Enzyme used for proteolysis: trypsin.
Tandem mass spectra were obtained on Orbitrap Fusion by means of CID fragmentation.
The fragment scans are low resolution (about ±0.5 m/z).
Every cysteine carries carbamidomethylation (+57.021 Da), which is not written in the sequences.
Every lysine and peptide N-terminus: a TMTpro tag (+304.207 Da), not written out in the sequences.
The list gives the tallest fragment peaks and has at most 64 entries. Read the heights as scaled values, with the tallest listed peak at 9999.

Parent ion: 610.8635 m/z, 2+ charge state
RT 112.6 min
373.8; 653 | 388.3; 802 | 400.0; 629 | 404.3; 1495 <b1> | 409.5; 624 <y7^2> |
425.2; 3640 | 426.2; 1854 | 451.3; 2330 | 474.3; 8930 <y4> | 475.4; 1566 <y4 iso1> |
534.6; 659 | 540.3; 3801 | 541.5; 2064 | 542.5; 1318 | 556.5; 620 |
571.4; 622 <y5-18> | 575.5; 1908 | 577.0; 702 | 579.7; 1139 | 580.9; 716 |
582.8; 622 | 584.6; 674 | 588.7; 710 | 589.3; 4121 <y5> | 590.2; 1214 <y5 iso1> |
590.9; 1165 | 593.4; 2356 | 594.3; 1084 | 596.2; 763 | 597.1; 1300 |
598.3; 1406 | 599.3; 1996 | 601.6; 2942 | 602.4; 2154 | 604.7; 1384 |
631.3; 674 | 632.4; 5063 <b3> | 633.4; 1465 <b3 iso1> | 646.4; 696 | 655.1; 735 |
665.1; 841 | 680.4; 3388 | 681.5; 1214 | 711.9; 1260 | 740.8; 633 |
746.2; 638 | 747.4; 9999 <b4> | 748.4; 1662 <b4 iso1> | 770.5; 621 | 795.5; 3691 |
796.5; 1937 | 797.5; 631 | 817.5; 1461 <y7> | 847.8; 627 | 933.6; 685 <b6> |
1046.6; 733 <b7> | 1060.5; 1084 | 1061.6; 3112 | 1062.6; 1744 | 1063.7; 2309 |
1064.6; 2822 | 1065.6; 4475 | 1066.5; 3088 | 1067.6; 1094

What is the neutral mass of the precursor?
From (m/z − 1.00728) × 2 we get 1219.712 Da.

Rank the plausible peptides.
VLDDVSIR 95%

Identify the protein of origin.
Nucleosome-remodeling factor subunit BPTF (BPTF, Q12830), residues 1292 to 1299.

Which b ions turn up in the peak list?
b1, b3, b4, b6 and b7.